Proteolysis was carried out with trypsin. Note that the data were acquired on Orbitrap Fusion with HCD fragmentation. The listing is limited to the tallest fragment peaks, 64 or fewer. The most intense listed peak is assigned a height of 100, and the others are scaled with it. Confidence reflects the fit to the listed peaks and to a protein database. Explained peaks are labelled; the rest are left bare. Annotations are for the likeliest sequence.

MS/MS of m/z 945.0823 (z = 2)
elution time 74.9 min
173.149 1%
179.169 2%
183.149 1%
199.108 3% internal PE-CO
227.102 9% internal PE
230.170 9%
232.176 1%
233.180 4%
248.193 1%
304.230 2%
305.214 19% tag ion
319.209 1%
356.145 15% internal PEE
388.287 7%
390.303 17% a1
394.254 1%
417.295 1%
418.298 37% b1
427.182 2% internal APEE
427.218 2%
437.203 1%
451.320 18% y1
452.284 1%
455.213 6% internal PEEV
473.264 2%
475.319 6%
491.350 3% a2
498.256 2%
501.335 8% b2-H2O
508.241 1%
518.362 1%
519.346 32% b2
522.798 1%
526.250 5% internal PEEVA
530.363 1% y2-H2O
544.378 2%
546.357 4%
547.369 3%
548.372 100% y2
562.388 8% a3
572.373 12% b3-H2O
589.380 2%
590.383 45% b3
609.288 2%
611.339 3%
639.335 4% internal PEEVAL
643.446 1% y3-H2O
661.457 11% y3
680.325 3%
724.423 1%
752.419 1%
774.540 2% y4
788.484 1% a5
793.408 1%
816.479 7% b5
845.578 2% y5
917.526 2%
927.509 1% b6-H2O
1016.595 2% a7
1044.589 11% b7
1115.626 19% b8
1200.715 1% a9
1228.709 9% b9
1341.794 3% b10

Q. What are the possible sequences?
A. [+304.2071]-LTAPEEVALLPK[+304.2071] (near certain, 99%)

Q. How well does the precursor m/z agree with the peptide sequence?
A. Computed m/z 945.0838, giving -1.6 ppm error.

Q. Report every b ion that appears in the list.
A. b1, b2, b3, b5, b7, b8, b9 and b10.

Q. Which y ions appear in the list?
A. y1, y2, y3, y4 and y5.

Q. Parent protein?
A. 5-formyltetrahydrofolate cyclo-ligase (Mthfs, A0ABK0LXC0), residues 95 to 106.